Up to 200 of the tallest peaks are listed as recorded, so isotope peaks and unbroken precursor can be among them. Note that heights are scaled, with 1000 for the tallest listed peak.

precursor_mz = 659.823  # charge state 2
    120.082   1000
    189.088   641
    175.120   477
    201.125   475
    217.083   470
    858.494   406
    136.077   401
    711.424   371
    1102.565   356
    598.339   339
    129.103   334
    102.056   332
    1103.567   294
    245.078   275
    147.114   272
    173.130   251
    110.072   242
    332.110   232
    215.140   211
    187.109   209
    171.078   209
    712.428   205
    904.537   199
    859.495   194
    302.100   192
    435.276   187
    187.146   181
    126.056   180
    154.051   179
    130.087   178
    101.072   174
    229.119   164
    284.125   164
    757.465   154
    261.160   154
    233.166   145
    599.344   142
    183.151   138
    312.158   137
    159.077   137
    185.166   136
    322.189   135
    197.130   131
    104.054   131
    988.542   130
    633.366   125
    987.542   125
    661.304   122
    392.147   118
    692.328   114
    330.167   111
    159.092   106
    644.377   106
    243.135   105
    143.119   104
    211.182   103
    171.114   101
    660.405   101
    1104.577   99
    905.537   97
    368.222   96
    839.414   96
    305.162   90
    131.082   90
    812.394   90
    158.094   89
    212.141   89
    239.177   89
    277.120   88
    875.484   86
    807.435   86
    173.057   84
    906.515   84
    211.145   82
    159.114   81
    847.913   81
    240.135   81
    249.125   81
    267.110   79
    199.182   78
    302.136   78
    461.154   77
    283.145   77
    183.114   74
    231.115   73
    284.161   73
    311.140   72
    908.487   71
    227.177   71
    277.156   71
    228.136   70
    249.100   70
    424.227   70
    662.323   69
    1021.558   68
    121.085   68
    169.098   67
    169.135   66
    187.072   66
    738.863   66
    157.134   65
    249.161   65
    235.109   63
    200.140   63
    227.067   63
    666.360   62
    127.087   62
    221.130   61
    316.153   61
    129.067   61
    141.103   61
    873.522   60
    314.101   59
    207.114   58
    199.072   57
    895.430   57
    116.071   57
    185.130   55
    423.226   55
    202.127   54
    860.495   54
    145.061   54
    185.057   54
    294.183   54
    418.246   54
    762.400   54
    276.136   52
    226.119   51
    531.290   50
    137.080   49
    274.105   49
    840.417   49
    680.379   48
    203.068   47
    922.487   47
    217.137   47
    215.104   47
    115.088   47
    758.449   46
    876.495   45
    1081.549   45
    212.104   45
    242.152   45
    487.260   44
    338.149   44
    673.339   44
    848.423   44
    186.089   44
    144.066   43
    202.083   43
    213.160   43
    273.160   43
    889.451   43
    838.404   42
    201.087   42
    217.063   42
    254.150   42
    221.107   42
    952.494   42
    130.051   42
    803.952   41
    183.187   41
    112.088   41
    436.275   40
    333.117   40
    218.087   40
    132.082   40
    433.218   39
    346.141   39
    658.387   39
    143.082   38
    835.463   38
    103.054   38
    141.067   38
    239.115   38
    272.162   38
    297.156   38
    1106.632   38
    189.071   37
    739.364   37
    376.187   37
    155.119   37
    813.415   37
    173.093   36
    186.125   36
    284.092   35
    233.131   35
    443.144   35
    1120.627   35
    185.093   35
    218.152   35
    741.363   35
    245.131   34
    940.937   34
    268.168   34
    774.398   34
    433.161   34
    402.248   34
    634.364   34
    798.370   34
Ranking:
1) SEDEFLYLFR: 99%
Molecular formula: C62H87N13O19; Calculated mass: 1317.6241 Da; Backbone bonds with an ion: 8 of 9; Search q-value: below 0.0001; Protein's organism: Candida albicans; Order not shown by the fragments: S1-E2
Identified fragments: 102.06 -> E immonium, 112.09 -> R-NH3 immonium, 120.08 -> F immonium, 121.09 -> F immonium 13C, 136.08 -> Y immonium, 137.08 -> Y immonium 13C, 158.09 -> y1-NH3, 175.12 -> y1, 189.09 -> a2, 199.07 -> b2-H2O, 217.08 -> b2, 218.09 -> b2 13C, 305.16 -> y2-NH3, 314.10 -> b3-H2O, 322.19 -> y2, 332.11 -> b3, 333.12 -> b3 13C, 392.15 -> internal DEF, 418.25 -> y3-NH3, 424.23 -> internal FLY, 433.16 -> a4, 435.28 -> y3, 436.28 -> y3 13C, 443.14 -> b4-H2O, 461.15 -> b4, 598.34 -> y4, 599.34 -> y4 13C, 711.42 -> y5, 712.43 -> y5 13C, 858.49 -> y6, 859.50 -> y6 13C, 860.50 -> y6 13C2, 987.54 -> y7, 988.54 -> y7 13C, 1102.57 -> y8, 1103.57 -> y8 13C, 1104.58 -> y8 13C2

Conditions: In terms of species, the sample is from Candida albicans. Conditions of this sample: material: isolated mitochondria; extract: FASP trypsin digest. Enzyme: trypsin. The fragmentation method was HCD, and the measurements were made on LTQ Orbitrap Elite.